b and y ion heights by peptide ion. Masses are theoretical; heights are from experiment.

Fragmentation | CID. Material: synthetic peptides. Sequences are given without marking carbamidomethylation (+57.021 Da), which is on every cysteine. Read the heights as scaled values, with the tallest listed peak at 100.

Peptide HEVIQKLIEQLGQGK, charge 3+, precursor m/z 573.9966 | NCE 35
166.600;1 (y3 2+)
195.111;1 (y4 2+)
204.134;10 (y2)
240.134;4 (b4 2+)
267.109;30 (b2)
304.164;1 (b5 2+)
332.193;8 (y3)
366.177;13 (b3)
368.211;4 (b6 2+)
389.214;32 (y4)
424.753;54 (b7 2+)
436.745;4 (y8 2+)
479.261;22 (b4)
481.295;23 (b8 2+)
493.287;8 (y9 2+)
502.298;22 (y5)
545.816;22 (b9 2+)
557.335;18 (y10 2+)
607.320;39 (b5)
609.846;8 (b10 2+)
621.364;12 (y11 2+)
630.357;27 (y6)
666.388;11 (b11 2+)
677.906;32 (y12 2+)
694.898;5 (b12 2+)
727.440;73 (y13 2+)
735.415;28 (b6)
759.400;95 (y7)
787.438;21 (b14 2+)
791.962;100 (y14 2+)
848.499;4 (b7)
872.484;60 (y8)
961.583;3 (b8)
985.568;24 (y9)
1090.625;1 (b9)
1113.663;4 (y10)
1218.684;1 (b10)
1241.721;1 (y11)
1354.805;1 (y12)

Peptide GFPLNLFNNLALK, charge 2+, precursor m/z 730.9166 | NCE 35
205.097;1 (b2)
260.197;1 (y2)
302.150;1 (b3)
331.234;2 (y3)
410.240;1 (y7 2+)
415.234;1 (b4)
444.318;1 (y4)
466.782;1 (y8 2+)
523.803;1 (y9 2+)
529.277;1 (b5)
558.361;2 (y5)
580.345;1 (y10 2+)
628.872;100 (y11 2+)
642.361;6 (b6)
672.404;5 (y6)
702.406;1 (y12 2+)
789.429;2 (b7)
819.472;17 (y7)
903.472;1 (b8)
932.556;6 (y8)
1017.515;1 (b9)
1046.599;8 (y9)
1130.599;2 (b10)
1159.683;1 (y10)
1201.636;2 (b11)
1256.736;2 (y11)
1314.720;3 (b12)

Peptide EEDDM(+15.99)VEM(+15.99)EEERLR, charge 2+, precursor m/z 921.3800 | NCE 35
288.203;4 (y2)
374.119;1 (b3)
444.304;19 (y3)
489.146;3 (b4)
489.737;7 (y7 2+)
554.259;5 (y8 2+)
573.347;21 (y4)
603.793;7 (y9 2+)
636.182;14 (b5)
677.310;100 (y10 2+)
734.824;77 (y11 2+)
735.250;77 (b6)
792.337;45 (y12 2+)
831.432;4 (y6)
834.324;1 (b13 2+)
864.293;6 (b7)
978.467;16 (y7)
1011.328;1 (b8)
1107.510;2 (y8)
1140.371;3 (b9)
1206.578;1 (y9)
1269.413;4 (b10)
1353.614;1 (y10)
1398.456;4 (b11)
1554.557;2 (b12)
1667.641;5 (b13)

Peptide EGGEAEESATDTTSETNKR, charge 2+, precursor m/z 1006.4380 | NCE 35
303.214;1 (y2)
373.135;1 (b4)
417.257;4 (y3)
444.173;3 (b5)
518.305;18 (y4)
573.215;4 (b6)
576.778;2 (y10 2+)
612.297;1 (y11 2+)
647.347;13 (y5)
655.813;7 (y12 2+)
702.258;8 (b7)
720.334;7 (y13 2+)
734.379;26 (y6)
784.855;7 (y14 2+)
789.290;3 (b8)
820.374;27 (y15 2+)
835.427;22 (y7)
860.327;7 (b9)
884.895;2 (y16 2+)
913.406;14 (y17 2+)
919.382;4 (b18 2+)
936.474;100 (y8)
941.917;32 (y18 2+)
961.375;6 (b10)
1051.501;36 (y9)
1076.401;17 (b11)
1152.549;55 (y10)
1177.449;2 (b12)
1223.586;33 (y11)
1278.497;1 (b13)
1310.618;47 (y12)
1365.529;1 (b14)
1439.661;24 (y13)
1494.571;1 (b15)
1568.703;10 (y14)
1595.619;1 (b16)
1639.741;2 (y15)
1709.662;2 (b17)
1837.757;2 (b18)

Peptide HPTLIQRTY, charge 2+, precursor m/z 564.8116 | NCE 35
182.081;1 (y1)
225.129;1 (b4 2+)
235.119;75 (b2)
283.129;1 (y2)
284.148;1 (y4 2+)
336.167;1 (b3)
340.690;1 (y5 2+)
397.232;1 (y6 2+)
423.751;3 (b7 2+)
439.230;3 (y3)
449.251;2 (b4)
474.275;9 (b8 2+)
496.282;100 (y8 2+)
567.289;1 (y4)
680.373;8 (y5)
690.393;1 (b6)
793.457;12 (y6)
846.494;1 (b7)
894.504;53 (y7)
947.542;1 (b8)
991.557;20 (y8)

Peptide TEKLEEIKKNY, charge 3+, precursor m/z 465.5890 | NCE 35
182.081;5 (y1)
231.098;11 (b2)
276.661;2 (y4 2+)
296.124;3 (y2)
301.163;1 (b5 2+)
333.203;83 (y5 2+)
359.193;1 (b3)
365.685;2 (b6 2+)
397.724;14 (y6 2+)
422.227;1 (b7 2+)
424.219;8 (y3)
462.245;1 (y7 2+)
472.277;3 (b4)
518.787;32 (y8 2+)
550.322;11 (b9 2+)
552.314;13 (y4)
582.835;100 (y9 2+)
601.319;8 (b5)
607.343;24 (b10 2+)
647.356;20 (y10 2+)
665.398;3 (y5)
730.362;22 (b6)
794.441;2 (y6)
843.446;2 (b7)
923.483;2 (y7)
971.541;1 (b8)
1036.567;1 (y8)
1099.636;1 (b9)
1164.662;1 (y9)

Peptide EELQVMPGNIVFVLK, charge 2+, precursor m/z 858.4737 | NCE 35
259.092;1 (b2)
260.197;1 (y2)
359.265;2 (y3)
372.177;2 (b3)
445.279;1 (y8 2+)
493.805;1 (y9 2+)
500.235;4 (b4)
506.334;4 (y4)
559.326;1 (y10 2+)
599.304;14 (b5)
605.402;2 (y5)
608.860;1 (y11 2+)
672.889;3 (y12 2+)
718.486;1 (y6)
729.431;6 (y13 2+)
730.344;30 (b6)
793.952;1 (y14 2+)
827.397;2 (b7)
832.529;1 (y7)
884.418;1 (b8)
889.551;2 (y8)
986.603;100 (y9)
998.461;1 (b9)
1111.545;2 (b10)
1117.644;55 (y10)
1210.614;2 (b11)
1216.712;15 (y11)
1344.771;3 (y12)
1357.682;1 (b12)
1456.750;3 (b13)
1457.855;1 (y13)
1569.834;2 (b14)

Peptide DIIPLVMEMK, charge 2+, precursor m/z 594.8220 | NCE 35
229.118;21 (b2)
278.153;1 (y2)
342.202;25 (b3)
407.196;2 (y3)
424.224;10 (y7 2+)
439.255;1 (b4)
480.766;13 (y8 2+)
538.236;3 (y4)
552.339;1 (b5)
637.305;1 (y5)
651.408;3 (b6)
750.389;1 (y6)
782.448;2 (b7)
847.442;100 (y7)
911.491;1 (b8)
960.526;17 (y8)
1042.531;1 (b9)

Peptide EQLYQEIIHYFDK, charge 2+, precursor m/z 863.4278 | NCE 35
258.108;6 (b2)
262.140;6 (y2)
371.193;11 (b3)
409.208;24 (y3)
468.253;1 (y7 2+)
534.256;8 (b4)
572.271;63 (y4)
577.796;1 (b9 2+)
596.803;3 (y9 2+)
662.314;5 (b5)
678.335;14 (y10 2+)
709.330;100 (y5)
732.862;1 (b11 2+)
790.375;18 (b12 2+)
791.357;12 (b6)
798.906;10 (y12 2+)
822.414;70 (y6)
904.441;16 (b7)
935.499;43 (y7)
1017.525;15 (b8)
1064.541;59 (y8)
1154.584;34 (b9)
1192.600;58 (y9)
1317.647;22 (b10)
1355.663;57 (y10)
1464.716;15 (b11)
1468.747;24 (y11)
1579.743;17 (b12)
1596.806;1 (y12)

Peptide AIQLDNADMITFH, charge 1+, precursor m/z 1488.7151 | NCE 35
517.277;16 (y4)
541.298;2 (b5)
648.317;68 (y5)
655.341;10 (b6)
726.378;40 (b7)
763.344;41 (y6)
834.381;17 (y7)
841.405;37 (b8)
948.424;100 (y8)
972.445;68 (b9)
1063.451;37 (y9)
1085.530;65 (b10)
1176.535;19 (y10)
1186.577;46 (b11)
1304.594;14 (y11)
1333.646;54 (b12)

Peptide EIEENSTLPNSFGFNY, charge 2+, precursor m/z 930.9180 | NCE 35
296.124;5 (y2)
372.177;1 (b3)
443.193;3 (y3)
500.214;6 (y4)
501.219;3 (b4)
615.262;5 (b5)
647.282;7 (y5)
702.294;2 (b6)
734.314;8 (y6)
803.342;3 (b7)
848.357;4 (y7)
916.426;28 (b8)
945.410;100 (y8)
1013.479;1 (b9)
1058.494;12 (y9)
1127.521;4 (b10)
1159.542;4 (y10)
1214.554;4 (b11)
1246.574;3 (y11)
1360.617;4 (y12)
1361.622;14 (b12)
1418.643;3 (b13)
1489.659;3 (y13)
1565.712;8 (b14)
1618.702;1 (y14)
1731.786;1 (y15)

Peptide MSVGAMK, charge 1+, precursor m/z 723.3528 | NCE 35
219.080;2 (b2)
278.153;56 (y2)
318.148;4 (b3)
349.190;23 (y3)
375.170;9 (b4)
406.212;89 (y4)
446.207;44 (b5)
505.280;100 (y5)
577.247;87 (b6)
592.312;41 (y6)

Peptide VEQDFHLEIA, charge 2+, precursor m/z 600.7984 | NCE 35
203.139;10 (y2)
229.118;7 (b2)
332.182;1 (y3)
357.177;3 (b3)
378.669;1 (b6 2+)
422.714;1 (y7 2+)
435.211;1 (b7 2+)
445.266;2 (y4)
472.204;3 (b4)
486.743;7 (y8 2+)
499.733;21 (b8 2+)
551.264;2 (y9 2+)
556.275;100 (b9 2+)
582.325;7 (y5)
619.272;2 (b5)
729.393;3 (y6)
756.331;4 (b6)
844.420;5 (y7)
869.415;3 (b7)
972.479;15 (y8)
998.458;48 (b8)
1101.521;1 (y9)
1111.542;2 (b9)